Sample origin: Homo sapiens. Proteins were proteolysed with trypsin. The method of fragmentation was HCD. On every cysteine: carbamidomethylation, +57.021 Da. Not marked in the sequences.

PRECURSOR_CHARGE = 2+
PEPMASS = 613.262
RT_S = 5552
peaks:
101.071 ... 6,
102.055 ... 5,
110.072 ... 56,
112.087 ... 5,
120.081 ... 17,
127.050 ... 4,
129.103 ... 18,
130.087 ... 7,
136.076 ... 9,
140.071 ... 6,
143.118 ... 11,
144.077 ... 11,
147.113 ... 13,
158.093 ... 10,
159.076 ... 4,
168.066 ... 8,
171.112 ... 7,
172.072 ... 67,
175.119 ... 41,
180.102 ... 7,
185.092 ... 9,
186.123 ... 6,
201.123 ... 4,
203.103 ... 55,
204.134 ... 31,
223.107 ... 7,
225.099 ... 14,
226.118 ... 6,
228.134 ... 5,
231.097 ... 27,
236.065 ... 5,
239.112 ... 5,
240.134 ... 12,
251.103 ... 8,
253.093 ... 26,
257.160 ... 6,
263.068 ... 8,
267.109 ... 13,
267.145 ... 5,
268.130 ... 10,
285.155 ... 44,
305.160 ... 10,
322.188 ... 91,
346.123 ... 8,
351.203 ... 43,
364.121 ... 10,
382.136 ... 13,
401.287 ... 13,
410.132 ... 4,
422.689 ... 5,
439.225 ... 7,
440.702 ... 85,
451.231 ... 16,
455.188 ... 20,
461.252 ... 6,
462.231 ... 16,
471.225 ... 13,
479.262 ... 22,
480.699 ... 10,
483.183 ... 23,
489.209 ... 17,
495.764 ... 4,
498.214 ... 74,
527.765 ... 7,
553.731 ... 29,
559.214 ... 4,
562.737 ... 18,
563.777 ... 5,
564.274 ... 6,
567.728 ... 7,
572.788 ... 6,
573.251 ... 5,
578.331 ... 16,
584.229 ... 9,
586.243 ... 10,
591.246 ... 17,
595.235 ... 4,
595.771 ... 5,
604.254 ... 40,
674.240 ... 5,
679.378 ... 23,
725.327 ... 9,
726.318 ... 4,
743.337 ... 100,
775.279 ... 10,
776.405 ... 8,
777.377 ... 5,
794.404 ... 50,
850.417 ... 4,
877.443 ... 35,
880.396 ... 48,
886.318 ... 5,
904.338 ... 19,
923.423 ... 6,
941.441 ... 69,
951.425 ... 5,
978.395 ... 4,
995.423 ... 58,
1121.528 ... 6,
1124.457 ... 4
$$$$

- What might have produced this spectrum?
  TEDHEYEFR
Probability: 0.99

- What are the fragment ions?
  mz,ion
102.055,immonium E
110.072,immonium H
112.087,immonium R-17
120.081,immonium F
136.076,immonium Y
158.093,y1-17
175.119,y1
203.103,a2
225.099,int(DH-28)
231.097,b2
239.112,int(HE-28)
253.093,int(DH)
267.109,int(HE)
305.160,y2-17
322.188,y2
346.123,b3
382.136,int(EDH)
440.702,y6^2
451.231,y3
455.188,a4
483.183,b4
489.209,y7-18^2
498.214,y7^2
553.731,y8-18^2
559.214,int(HEYE)
562.737,y8^2
604.254,parent-18^2
725.327,y5-18
743.337,y5
880.396,y6
886.318,b7-18
904.338,b7
978.395,y7-17
995.423,y7
1124.457,y8

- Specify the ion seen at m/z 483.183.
  The ion observed at m/z 483.183 is b4. It represents the first 4 residues (TEDH), charge 1+.